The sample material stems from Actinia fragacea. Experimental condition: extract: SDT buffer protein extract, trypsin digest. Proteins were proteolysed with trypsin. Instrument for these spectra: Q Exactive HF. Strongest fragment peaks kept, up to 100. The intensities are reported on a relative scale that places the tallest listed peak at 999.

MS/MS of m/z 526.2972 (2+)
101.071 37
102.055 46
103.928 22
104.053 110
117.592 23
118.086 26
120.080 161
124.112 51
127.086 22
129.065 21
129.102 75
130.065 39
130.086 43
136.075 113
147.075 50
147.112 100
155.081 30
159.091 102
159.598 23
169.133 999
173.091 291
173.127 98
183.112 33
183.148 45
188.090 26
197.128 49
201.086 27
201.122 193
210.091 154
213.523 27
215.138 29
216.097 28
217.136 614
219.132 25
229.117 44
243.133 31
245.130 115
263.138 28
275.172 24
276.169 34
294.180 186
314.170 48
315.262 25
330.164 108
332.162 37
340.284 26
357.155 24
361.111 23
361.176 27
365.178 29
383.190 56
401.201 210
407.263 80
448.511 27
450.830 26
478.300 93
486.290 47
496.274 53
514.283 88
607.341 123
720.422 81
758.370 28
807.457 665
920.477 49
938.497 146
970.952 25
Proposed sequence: LMSLEALFK
Match confidence: confident, 99%
Share of listed intensity explained: 60%
Backbone bonds with an ion: 8 of 8
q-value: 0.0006
Peaks accounted for:
  147.112 y1
  294.180 y2
  407.263 y3
  478.300 y4
  607.341 y5
  720.422 y6
  807.457 y7
  938.497 y8
  245.130 b2
  332.162 b3
  129.102 y1-H2O
  130.086 y1-NH3
  276.169 y2-H2O
  920.477 y8-H2O
  217.136 a2
  173.091 internal-EA-CO
  173.127 internal-SL-CO
  183.112 internal-SL-H2O
  201.086 internal-EA
  201.122 internal-SL
  215.138 internal-LE-CO
  243.133 internal-LE
  314.170 internal-LEA
  330.164 internal-SLE
  401.201 internal-SLEA
  102.055 imm E
  104.053 imm M
  120.080 imm F